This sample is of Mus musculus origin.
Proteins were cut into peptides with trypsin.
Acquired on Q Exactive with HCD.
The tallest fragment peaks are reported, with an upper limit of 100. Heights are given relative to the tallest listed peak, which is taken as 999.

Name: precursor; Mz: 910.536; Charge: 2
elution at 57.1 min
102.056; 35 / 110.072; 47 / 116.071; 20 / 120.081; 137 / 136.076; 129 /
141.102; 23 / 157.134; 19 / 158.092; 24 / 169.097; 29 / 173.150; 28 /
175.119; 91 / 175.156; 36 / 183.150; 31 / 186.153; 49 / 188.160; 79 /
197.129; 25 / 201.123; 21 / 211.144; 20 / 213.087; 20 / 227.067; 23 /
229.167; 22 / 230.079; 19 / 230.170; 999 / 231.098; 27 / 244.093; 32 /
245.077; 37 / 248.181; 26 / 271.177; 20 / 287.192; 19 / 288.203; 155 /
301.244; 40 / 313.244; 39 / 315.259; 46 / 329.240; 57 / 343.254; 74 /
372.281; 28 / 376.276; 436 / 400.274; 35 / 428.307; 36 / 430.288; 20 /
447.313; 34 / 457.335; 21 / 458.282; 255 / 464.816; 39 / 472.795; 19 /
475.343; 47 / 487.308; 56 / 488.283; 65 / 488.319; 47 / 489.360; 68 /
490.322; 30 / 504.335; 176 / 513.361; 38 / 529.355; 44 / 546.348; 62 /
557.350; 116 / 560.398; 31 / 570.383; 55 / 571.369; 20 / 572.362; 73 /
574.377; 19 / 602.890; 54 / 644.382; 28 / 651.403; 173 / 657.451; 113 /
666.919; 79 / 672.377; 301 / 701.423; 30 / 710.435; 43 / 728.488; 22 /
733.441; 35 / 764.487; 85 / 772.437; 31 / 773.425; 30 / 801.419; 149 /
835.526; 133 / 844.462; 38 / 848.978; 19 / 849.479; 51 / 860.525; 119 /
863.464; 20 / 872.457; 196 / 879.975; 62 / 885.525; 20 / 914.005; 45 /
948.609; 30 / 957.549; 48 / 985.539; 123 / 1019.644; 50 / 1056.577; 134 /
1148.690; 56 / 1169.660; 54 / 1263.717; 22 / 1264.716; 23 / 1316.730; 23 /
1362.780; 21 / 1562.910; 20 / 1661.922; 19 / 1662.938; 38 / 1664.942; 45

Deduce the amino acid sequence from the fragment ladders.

Precursor m/z 910.536 at 2+ works out to 1819.057 Da neutral mass.

y-ion ladder, read starting at the C-terminus, from H2O plus a proton (19.018):
y1 376.276: +357.258 = K(+229.16)
y2 504.335: +128.059 = Q
y3 651.403: +147.068 = F
y4 764.487: +113.084 = L/I
y5 835.526: +71.039 = A
y6 948.609: +113.083 = L/I
y7 1019.644: +71.035 = A
y8 1148.690: +129.046 = E
y9 1263.717: +115.027 = D
y10 1362.780: +99.063 = V
Last y ion to MH+: 457.28 = a gap, perhaps D + L/I, or E + V, after taking off the terminal +229.16

From a start of one proton (1.007), the b ions read from the N-terminal end:
b(n) 458.282: +457.275 = a gap, perhaps D + L/I, or E + V, or M + P, after taking off the terminal +229.16
b(n) 557.350: +99.068 = V
b(n) 672.377: +115.027 = D
b(n) 801.419: +129.042 = E
b(n) 872.457: +71.038 = A
b(n) 985.539: +113.082 = L/I
b(n) 1056.577: +71.038 = A
b(n) 1169.660: +113.083 = L/I
b(n) 1316.730: +147.070 = F
What remains between the final b ion and the whole peptide (MH+, less water)? 485.32 = a gap, perhaps K(+229.16) + Q

Result: [gap 457.275]VDEALALFQK(tmt), incomplete where a mass is shown. L is written for L/I.

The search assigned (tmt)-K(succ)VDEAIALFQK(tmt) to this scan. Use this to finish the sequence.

Gap 457.275 -> (tmt)-K(succ) (457.274)
The whole peptide comes to 1819.050 Da, against 1819.057 measured.

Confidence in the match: 0.90
Interpreted peaks:
102.056: Imm-E
120.081: Imm-F
227.067: int. DE-H2O
230.170: whole tag
245.077: int. DE
376.276: y1
430.288: a1
458.282: b1
487.308: y2-NH3
504.335: y2
529.355: a2
557.350: b2
644.382: a3
651.403: y3
672.377: b3
764.487: y4
773.425: a4
801.419: b4
835.526: y5
844.462: a5
872.457: b5
948.609: y6
957.549: a6
985.539: b6
1019.644: y7
1056.577: b7
1148.690: y8
1169.660: b8
1263.717: y9
1264.716: y9 iso1
1316.730: b9
1362.780: y10